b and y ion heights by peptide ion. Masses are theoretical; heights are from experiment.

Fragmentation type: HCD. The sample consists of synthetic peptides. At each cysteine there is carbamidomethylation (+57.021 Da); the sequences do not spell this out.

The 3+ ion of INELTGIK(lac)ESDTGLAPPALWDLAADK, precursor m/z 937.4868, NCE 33
	147.113/7 y1
	228.134/10 b2
	262.140/7 y2
	333.177/6 y3
	357.177/22 b3
	404.214/5 y4
	470.261/6 b4
	471.269/1 b8²⁺
	517.298/10 y5
	550.293/15 y10²⁺
	571.309/4 b5
	598.819/82 y11²⁺
	628.330/9 b6
	632.325/6 y6
	634.338/3 y12²⁺
	687.343/1 b12²⁺
	741.414/7 b7
	818.404/14 y7
	931.488/9 y8
	941.530/4 b8
	1002.525/9 y9
	1070.573/4 b9
	1099.578/35 y10
	1157.605/2 b10
	1196.631/100 y11
	1267.668/15 y12
	1272.632/2 b11
	1380.752/1 y13
	1430.701/7 b13
	1437.774/3 y14
	1543.785/1 b14

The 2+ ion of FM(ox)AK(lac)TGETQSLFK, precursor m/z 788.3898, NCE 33
	147.113/43 y1
	294.181/25 y2
	295.111/66 b2
	366.148/41 b3
	407.265/11 y3
	494.297/21 y4
	566.264/10 b4
	622.356/7 y5
	723.404/18 y6
	852.446/11 y7
	909.468/46 y8
	1010.515/100 y9
	1210.631/32 y10
	1281.668/79 y11

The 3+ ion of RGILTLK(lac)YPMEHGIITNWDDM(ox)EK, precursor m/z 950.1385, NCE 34
	147.113/100 y1
	212.099/22 y3²⁺
	276.155/38 y2
	423.191/47 y3
	538.218/54 y4
	653.245/24 y5
	839.324/25 y6
	953.367/26 y7
	1054.415/46 y8
	1261.601/48 y20²⁺
	1474.663/43 y12